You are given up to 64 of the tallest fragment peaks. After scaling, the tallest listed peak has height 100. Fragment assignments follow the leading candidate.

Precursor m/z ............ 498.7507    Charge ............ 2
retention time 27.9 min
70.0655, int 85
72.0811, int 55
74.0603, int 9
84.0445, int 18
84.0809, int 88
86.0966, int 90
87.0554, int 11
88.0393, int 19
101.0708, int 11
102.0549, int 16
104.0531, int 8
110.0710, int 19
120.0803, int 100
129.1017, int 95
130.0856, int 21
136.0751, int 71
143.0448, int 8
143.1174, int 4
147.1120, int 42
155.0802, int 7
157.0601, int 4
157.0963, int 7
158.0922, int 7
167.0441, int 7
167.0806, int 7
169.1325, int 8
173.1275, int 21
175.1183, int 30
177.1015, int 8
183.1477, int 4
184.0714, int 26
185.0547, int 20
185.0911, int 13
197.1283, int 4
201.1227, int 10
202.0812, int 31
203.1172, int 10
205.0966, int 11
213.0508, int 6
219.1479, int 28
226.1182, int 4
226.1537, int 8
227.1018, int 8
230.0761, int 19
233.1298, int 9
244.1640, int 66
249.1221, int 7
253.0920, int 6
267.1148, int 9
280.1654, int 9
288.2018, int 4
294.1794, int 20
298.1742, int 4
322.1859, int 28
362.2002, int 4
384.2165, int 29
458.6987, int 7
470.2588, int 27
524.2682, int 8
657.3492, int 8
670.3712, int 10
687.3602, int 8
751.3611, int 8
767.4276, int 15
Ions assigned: 147.1120 [y1+], 244.1640 [y2+], 470.2588 [y4+], 670.3712 [y6+], 767.4276 [y7+], 384.2165 [y7++], 230.0761 [b2+], 129.1017 [y1-H2O+], 130.0856 [y1-NH3+], 226.1537 [y2-H2O+], 213.0508 [b2-NH3+], 87.0554 [a1+], 202.0812 [a2+], 280.1654 [internal-PSL-H2O], 298.1742 [internal-PSL], 524.2682 [internal-PSLPE], 70.0655 [imm(P)], 84.0445 [imm(E-H2O)], 84.0809 [imm(K-NH3)], 86.0966 [imm(L/I)], 88.0393 [imm(D)], 102.0549 [imm(E)]
Matches: {"NDPSLPEPK": "99%"}
Modifications: none
Elemental formula: C43H69N11O16
Calculated monoisotopic mass: 995.4924 Da
Matched intensity: 53%
Bond coverage: 5 of 8
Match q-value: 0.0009
Protein: Asparagine--tRNA ligase, cytoplasmic (NARS1, O43776)
Species: Homo sapiens
Observed mass: 995.487 Da
Order not fixed by the main ion series: N1-D2, S4-L5, P6-E7

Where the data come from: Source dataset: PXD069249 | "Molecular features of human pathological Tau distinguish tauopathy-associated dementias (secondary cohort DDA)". Organism(s): Homo sapiens. The sample: material: brain tissue, Brodmann area 39; extract: sarkosyl-insoluble fraction; clinical group: corticobasal degeneration. Cleaved with trypsin. Mass spectrometer: Q Exactive HF. Fragmentation method: HCD.